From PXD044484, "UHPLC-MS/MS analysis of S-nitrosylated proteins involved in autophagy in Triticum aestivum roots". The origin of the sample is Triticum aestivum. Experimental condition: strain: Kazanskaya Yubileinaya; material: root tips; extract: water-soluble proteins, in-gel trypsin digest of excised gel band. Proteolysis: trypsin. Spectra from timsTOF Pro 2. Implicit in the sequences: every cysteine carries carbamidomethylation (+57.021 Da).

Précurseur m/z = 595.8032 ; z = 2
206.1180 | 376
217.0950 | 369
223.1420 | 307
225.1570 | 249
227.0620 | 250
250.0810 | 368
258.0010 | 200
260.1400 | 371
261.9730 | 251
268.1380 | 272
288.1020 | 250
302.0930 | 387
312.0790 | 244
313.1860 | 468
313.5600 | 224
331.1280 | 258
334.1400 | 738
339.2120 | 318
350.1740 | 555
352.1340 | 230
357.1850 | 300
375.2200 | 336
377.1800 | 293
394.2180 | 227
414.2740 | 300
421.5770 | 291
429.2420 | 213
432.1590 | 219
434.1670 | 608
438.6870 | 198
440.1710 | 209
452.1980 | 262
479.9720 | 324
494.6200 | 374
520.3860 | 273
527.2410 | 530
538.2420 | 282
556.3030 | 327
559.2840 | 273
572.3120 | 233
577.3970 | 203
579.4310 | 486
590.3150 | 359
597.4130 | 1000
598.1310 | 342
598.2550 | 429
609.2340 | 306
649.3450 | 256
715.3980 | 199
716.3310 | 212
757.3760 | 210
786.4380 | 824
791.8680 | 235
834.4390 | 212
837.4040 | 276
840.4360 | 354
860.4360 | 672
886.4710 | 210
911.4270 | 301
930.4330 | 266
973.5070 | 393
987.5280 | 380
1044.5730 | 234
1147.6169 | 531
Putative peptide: FADAPVQSDIK (probable, 90%)
Modified residues: none
Error: -5.1 ppm
Intensity explained: 14%
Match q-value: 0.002
Observed mass: 1189.592 Da
Interpreted peaks: [(375.22, "y3"), (590.32, "y5"), (786.44, "y7"), (429.24, "y8²⁺"), (334.14, "b3"), (572.31, "y5-H2O"), (840.44, "y8-NH3")]